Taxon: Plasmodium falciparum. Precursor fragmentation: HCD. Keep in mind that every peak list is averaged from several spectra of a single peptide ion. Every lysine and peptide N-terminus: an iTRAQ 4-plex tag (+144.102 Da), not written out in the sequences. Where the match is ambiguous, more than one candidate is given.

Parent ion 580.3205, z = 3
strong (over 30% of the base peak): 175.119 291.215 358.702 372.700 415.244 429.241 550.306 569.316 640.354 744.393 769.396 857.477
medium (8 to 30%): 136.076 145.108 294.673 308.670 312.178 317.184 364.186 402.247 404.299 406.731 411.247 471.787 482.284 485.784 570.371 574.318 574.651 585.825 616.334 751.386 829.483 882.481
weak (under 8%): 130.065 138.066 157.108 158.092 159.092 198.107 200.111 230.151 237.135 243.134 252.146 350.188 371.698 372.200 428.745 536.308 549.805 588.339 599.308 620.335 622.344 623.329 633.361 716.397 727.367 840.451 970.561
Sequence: RWEQLLEASAVHR
Assignment confidence: near certain
Modified residues: only the fixed ones
Formula: C74[13C]3H123N24[15N]O21
Share of listed intensity explained: 76%
Bond coverage: 10 of 12
Stretches of unproven order: R1-E3
Peak assignments: [(175.119, "y1"), (312.178, "y2"), (411.247, "y3"), (482.284, "y4"), (569.316, "y5"), (640.354, "y6"), (769.396, "y7"), (882.481, "y8"), (616.334, "b3"), (308.670, "b3^2"), (744.393, "b4"), (372.700, "b4^2"), (857.477, "b5"), (429.241, "b5^2"), (970.561, "b6"), (485.784, "b6^2"), (550.306, "b7^2"), (585.825, "b8^2"), (157.108, "y1-18"), (158.092, "y1-17"), (622.344, "y6-18"), (623.329, "y6-17"), (751.386, "y7-18"), (599.308, "b3-17"), (727.367, "b4-17"), (364.186, "b4-17^2"), (840.451, "b5-17"), (620.335, "b9-18^2"), (588.339, "a3"), (716.397, "a4"), (829.483, "a5"), (574.318, "precursor-18^3"), (574.651, "precursor-17^3"), (237.135, "int(VH)"), (243.134, "int(LE)"), (159.092, "imm(W)"), (145.108, "tag ion")]